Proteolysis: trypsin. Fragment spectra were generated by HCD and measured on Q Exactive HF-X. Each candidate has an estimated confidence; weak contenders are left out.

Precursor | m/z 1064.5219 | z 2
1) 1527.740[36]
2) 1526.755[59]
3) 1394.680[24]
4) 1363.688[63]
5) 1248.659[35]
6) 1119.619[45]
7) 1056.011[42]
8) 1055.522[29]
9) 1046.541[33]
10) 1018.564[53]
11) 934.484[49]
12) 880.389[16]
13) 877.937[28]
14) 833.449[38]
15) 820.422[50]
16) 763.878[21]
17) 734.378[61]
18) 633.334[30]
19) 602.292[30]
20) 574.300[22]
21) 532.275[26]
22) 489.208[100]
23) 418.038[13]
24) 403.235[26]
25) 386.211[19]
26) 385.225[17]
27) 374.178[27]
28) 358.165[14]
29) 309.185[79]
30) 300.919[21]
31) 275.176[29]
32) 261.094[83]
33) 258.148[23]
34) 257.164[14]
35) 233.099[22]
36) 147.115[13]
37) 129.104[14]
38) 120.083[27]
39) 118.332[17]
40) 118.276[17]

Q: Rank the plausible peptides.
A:
1. MELDLYDETGKVTTEQQK, secure

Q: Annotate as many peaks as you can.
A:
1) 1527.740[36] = ?
2) 1526.755[59] = y_13
3) 1394.680[24] = b_12
4) 1363.688[63] = y_12
5) 1248.659[35] = y_11
6) 1119.619[45] = y_10
7) 1056.011[42] = parent-NH3++
8) 1055.522[29] = parent-H2O++
9) 1046.541[33] = ?
10) 1018.564[53] = y_9
11) 934.484[49] = y_16++
12) 880.389[16] = b_7
13) 877.937[28] = y_15++
14) 833.449[38] = y_7
15) 820.422[50] = y_14++
16) 763.878[21] = y_13++
17) 734.378[61] = y_6
18) 633.334[30] = y_5
19) 602.292[30] = b_5
20) 574.300[22] = a_5
21) 532.275[26] = y_4
22) 489.208[100] = b_4
23) 418.038[13] = ?
24) 403.235[26] = y_3
25) 386.211[19] = y_3-NH3
26) 385.225[17] = y_3-H2O
27) 374.178[27] = b_3
28) 358.165[14] = internal-ELD
29) 309.185[79] = ?
30) 300.919[21] = ?
31) 275.176[29] = y_2
32) 261.094[83] = b_2
33) 258.148[23] = y_2-NH3
34) 257.164[14] = y_2-H2O
35) 233.099[22] = a_2
36) 147.115[13] = y_1
37) 129.104[14] = y_1-H2O
38) 120.083[27] = ?
39) 118.332[17] = ?
40) 118.276[17] = ?

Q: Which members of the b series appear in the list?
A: b2, b3, b4, b5, b7 and b12.

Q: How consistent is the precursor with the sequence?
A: Calc. m/z 1064.5094, error +11.8 ppm.